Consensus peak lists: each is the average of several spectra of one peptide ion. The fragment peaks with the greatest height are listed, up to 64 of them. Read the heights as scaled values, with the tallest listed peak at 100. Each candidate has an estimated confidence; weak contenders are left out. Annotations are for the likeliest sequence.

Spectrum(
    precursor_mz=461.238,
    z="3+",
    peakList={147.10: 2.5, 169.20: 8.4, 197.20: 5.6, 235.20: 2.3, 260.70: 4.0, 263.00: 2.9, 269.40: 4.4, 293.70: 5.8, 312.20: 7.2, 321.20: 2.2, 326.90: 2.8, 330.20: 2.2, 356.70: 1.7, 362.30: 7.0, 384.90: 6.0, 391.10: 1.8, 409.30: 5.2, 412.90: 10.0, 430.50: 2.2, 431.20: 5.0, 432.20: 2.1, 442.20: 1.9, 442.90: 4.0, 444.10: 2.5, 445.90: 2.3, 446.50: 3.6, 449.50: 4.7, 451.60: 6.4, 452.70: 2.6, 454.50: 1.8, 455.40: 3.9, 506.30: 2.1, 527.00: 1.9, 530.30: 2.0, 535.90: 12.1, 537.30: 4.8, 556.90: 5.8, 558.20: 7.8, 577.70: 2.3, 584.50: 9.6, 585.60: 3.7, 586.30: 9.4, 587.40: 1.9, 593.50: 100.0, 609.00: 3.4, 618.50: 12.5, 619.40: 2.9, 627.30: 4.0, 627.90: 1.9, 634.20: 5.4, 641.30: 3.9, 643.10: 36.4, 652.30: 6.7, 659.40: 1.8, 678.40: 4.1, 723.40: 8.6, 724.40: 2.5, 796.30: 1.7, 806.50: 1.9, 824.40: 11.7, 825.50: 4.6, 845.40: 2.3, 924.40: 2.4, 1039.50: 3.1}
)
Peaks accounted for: 147.10 is y1, 169.20 is a2, 197.20 is b2, 312.20 is b3, 321.20 is b6-H2O++, 330.20 is b6++, 362.30 is y6++, 409.30 is y3, 412.90 is y7++, 431.20 is a4, 535.90 is y9++, 537.30 is y4, 584.50 is y10-H2O++, 593.50 is y10++, 618.50 is b11++, 641.30 is b6-H2O, 643.10 is y11++, 652.30 is y5, 659.40 is b6, 723.40 is y6, 724.40 is y6 M+1, 824.40 is y7, 825.50 is y7 M+1, 845.40 is b8
Interpretation: PVDFVTADKFDK - 99%
Modifications: none
Molecular formula: C64H96N14O20
Taxon: Schizosaccharomyces pombe

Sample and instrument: The sample analysed here came from Schizosaccharomyces pombe. The spectra were recorded with CID fragmentation. Expect fragment mass errors of up to 0.5 m/z.